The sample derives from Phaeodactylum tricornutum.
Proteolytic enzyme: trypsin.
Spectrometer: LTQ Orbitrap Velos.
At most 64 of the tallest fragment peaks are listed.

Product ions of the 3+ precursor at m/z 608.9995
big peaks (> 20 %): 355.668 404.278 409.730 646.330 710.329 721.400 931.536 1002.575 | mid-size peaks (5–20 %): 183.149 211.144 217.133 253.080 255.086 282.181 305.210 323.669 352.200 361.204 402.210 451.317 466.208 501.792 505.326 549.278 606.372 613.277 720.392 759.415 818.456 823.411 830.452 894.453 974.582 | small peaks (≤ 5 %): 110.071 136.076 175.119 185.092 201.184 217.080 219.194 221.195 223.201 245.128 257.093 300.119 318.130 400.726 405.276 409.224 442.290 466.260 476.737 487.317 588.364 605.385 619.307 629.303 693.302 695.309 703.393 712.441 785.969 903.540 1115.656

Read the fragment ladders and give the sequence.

Converting the precursor at m/z 608.9995 (3+) to neutral mass gives 1823.977 Da.

For the y series, read from the C-terminus and start from water plus a proton (19.018):
y1 175.119: +156.101 = R
y? 466.208: +291.089 = a gap, perhaps C(+57.02) + M
y? 613.277: +147.069 = F
y? 710.329: +97.052 = P
y? 823.411: +113.082 = L/I
y? 894.453: +71.042 = A
What is left from the last y ion to MH+: 930.53 = an open gap

Stepping through the b ions from the N-terminus, beginning from a proton (1.007):
b1 404.278: +403.271 = V with the terminal +304.21
b2 505.326: +101.048 = T
b3 606.372: +101.046 = T
b4 721.400: +115.028 = D
b5 818.456: +97.056 = P
b6 931.536: +113.080 = L/I
b7 1002.575: +71.039 = A
b8 1115.656: +113.081 = L/I

These steps get as far as (itraq8)-VTTDPLALPF(291.089 Da)R, leaving the gaps open. Leu and Ile weigh the same, so both are written L.

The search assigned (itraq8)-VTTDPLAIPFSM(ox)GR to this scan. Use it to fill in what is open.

- SM(ox)G: calculated 291.089, observed 291.089
Total: 1823.976 Da calculated, 1823.977 Da from the precursor.

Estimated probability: 0.99
Assignments:
175.119: y_1
466.208: y_4
613.277: y_5
710.329: y_6
355.668: y_6++
823.411: y_7
894.453: y_8
404.278: b_1
505.326: b_2
606.372: b_3
721.400: b_4
818.456: b_5
931.536: b_6
1002.575: b_7
1115.656: b_8
402.210: y_4-CH4SO
549.278: y_5-CH4SO
646.330: y_6-CH4SO
693.302: y_6-NH3
323.669: y_6-CH4SO++
759.415: y_7-CH4SO
830.452: y_8-CH4SO
487.317: b_2-H2O
588.364: b_3-H2O
703.393: b_4-H2O
903.540: a_6
974.582: a_7
183.149: int. PL-CO
211.144: int. PL
217.080: int. TD
217.133: int. PF-CO
245.128: int. PF
282.181: int. PLA
300.119: int. TTD-H2O
318.130: int. TTD
305.210: intact tag